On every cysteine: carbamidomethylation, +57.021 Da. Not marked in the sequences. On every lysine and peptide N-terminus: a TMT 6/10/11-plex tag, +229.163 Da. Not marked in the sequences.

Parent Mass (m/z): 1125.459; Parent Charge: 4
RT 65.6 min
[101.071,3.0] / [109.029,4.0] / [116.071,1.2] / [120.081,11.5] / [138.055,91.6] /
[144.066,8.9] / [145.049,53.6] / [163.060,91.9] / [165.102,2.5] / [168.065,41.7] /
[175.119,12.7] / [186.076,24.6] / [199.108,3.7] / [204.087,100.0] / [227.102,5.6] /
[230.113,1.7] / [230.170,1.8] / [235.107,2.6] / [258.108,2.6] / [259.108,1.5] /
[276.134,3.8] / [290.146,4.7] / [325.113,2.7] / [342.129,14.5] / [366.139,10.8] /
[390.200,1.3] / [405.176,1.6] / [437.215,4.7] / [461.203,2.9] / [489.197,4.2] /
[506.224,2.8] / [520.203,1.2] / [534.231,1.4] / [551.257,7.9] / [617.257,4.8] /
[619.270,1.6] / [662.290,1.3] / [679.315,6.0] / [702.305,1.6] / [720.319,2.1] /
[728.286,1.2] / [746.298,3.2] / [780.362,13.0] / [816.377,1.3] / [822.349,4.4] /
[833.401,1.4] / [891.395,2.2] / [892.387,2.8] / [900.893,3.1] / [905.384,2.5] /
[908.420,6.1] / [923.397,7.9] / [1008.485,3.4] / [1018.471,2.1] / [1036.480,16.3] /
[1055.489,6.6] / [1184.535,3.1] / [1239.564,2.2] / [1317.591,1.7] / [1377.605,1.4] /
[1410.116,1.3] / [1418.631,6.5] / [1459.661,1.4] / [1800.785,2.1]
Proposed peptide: not identified
Precursor neutral mass: 4497.807 Da

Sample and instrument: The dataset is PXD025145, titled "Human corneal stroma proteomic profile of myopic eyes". Sample: Homo sapiens. Sample conditions: run type: fraction series; material: corneal stroma tissue (surgical lenticule); clinical group: myopia; tmt channels: low myopia (3 pools) and high myopia (3 pools); fraction: fraction 2. Protease: trypsin. Mass spectrometer: Q Exactive. Fragmentation method: HCD.